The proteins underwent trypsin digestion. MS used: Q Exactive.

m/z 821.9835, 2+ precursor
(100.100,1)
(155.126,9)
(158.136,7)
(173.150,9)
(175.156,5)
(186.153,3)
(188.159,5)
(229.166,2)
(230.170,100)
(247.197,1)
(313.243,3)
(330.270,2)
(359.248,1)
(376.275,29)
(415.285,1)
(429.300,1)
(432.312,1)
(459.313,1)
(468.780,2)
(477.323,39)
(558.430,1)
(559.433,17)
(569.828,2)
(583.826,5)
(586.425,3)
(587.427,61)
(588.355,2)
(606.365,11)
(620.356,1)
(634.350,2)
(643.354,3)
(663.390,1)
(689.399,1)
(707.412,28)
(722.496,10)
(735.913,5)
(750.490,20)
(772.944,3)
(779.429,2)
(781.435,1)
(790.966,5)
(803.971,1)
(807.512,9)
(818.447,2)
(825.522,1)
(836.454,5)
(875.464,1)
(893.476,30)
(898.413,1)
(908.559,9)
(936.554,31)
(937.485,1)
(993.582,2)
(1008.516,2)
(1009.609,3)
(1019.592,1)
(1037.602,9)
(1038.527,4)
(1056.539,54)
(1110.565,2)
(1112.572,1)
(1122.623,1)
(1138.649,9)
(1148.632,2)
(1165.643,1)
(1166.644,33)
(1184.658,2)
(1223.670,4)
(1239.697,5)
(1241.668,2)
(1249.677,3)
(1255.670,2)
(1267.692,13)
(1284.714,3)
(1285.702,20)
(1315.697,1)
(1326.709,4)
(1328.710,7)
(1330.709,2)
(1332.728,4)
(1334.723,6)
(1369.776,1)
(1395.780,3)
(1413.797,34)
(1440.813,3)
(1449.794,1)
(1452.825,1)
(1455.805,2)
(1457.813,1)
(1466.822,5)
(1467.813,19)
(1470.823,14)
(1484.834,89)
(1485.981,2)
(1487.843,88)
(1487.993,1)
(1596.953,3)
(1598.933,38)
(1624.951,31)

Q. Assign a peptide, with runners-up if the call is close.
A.
- [TMT6plex]-K[TMT6plex]YGETETK[TMT6plex], 99%

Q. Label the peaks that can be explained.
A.
230.170 → whole tag
359.248 → y1-NH3
376.275 → y1
459.313 → y2-H2O
468.780 → b4^2
477.323 → y2
559.433 → a1
583.826 → b6^2
587.427 → b1
588.355 → y3-H2O
606.365 → y3
634.350 → b7^2
689.399 → y4-H2O
707.412 → y4
722.496 → a2
750.490 → b2
807.512 → b3
818.447 → y5-H2O
836.454 → y5
875.464 → y6-H2O
893.476 → y6
908.559 → a4
936.554 → b4
1009.609 → a5
1019.592 → b5-H2O
1037.602 → b5
1038.527 → y7-H2O
1056.539 → y7
1138.649 → a6
1148.632 → b6-H2O
1166.644 → b6
1239.697 → a7
1249.677 → b7-H2O
1267.692 → b7

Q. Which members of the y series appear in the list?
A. y1, y2, y3, y4, y5, y6 and y7.